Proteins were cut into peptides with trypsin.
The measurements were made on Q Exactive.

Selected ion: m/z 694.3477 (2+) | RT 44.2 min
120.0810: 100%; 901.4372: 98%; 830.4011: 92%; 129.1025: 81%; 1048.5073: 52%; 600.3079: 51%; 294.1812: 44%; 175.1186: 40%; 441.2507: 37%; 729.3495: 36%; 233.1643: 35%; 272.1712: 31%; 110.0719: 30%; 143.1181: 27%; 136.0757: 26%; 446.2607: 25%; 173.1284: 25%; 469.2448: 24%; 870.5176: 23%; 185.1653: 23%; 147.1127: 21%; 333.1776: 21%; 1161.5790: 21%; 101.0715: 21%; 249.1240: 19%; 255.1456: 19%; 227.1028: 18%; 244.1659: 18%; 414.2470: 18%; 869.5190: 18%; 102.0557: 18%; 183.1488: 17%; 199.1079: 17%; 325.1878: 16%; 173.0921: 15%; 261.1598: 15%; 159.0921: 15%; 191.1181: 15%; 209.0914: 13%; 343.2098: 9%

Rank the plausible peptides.
EPLFATEGEAAPR (firm)

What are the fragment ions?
{"a1+": 102.06, "F immonium": 120.08, "internal-AT": 173.09, "y1+": 175.12, "a2+": 199.11, "b2-H2O+": 209.09, "b2+": 227.10, "internal-LF-CO": 233.16, "y2-NH3+": 255.15, "internal-LF": 261.16, "y2+": 272.17, "y3+": 343.21, "y4+": 414.25, "b4-H2O+": 469.24, "y6+": 600.31, "y7+": 729.35, "y8+": 830.40, "y9+": 901.44, "y10+": 1048.51, "y11+": 1161.58}

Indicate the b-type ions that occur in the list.
b2.

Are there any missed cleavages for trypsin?
Zero missed sites.